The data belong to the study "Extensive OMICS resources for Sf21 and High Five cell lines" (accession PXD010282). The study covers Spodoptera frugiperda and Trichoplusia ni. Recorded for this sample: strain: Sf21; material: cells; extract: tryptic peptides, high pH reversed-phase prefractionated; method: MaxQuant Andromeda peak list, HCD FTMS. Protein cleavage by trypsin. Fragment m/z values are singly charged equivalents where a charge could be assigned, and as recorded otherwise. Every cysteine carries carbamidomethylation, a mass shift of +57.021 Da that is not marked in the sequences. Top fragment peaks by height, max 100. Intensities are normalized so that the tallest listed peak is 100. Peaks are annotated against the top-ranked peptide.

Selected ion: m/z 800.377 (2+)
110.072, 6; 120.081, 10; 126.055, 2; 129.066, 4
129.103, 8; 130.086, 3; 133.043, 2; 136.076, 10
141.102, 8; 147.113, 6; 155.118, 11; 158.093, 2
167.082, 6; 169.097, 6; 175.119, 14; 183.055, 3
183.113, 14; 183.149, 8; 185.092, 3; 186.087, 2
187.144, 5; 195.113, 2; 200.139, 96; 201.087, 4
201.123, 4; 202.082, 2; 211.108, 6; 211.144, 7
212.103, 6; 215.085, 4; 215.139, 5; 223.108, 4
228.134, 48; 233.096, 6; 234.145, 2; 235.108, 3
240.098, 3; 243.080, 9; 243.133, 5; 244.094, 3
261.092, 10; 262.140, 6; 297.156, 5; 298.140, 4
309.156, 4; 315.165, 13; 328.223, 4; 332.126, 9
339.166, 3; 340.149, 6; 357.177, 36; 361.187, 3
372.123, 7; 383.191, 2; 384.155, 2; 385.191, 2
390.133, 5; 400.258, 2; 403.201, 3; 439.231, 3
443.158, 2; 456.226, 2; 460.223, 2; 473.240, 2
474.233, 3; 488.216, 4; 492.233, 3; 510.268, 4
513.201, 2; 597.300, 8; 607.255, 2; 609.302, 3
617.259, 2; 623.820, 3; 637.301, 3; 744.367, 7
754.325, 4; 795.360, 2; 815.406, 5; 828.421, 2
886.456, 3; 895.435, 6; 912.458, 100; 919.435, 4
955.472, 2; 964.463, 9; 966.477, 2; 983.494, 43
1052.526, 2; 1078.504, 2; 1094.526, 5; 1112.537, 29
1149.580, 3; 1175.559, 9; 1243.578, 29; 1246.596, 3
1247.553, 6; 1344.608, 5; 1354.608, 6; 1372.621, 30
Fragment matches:
175.119,y1 +R
439.231,y3 +YT
510.268,y4 +A
597.300,y5 +S
744.367,y6 +F
815.406,y7 +A
912.458,y8 +P
983.494,y9 +A
1112.537,y10 +E
1243.578,y11 +M
1372.621,y12 +E
228.134,b2 +NI
357.177,b3 +E
488.216,b4 +M
617.259,b5 +E
158.093,y1-NH3
895.435,y8-NH3
966.477,y9-NH3
1094.526,y10-H2O
1354.608,y12-H2O
211.108,b2-NH3
339.166,b3-H2O
340.149,b3-NH3
200.139,a2
460.223,a4
141.102,AP-CO internal
169.097,AP internal
201.087,EA internal
215.139,IE-CO internal
233.096,EM-CO internal
235.108,FS internal
243.080,EM-H2O internal
243.133,IE internal
261.092,EM internal
298.140,EAP internal
332.126,MEA internal
372.123,EME-H2O internal
390.133,EME internal
403.201,PAFS internal
474.233,PAFSA internal
637.301,PAFSAY internal
120.081,F immonium
136.076,Y immonium
Possible sequences:
* NIEMEAPAFSAYTR (99%)
Cleavages seen: 11 of 13
Observed mass: 1598.739 Da
Stretches of unproven order: N1-I2, Y12-T13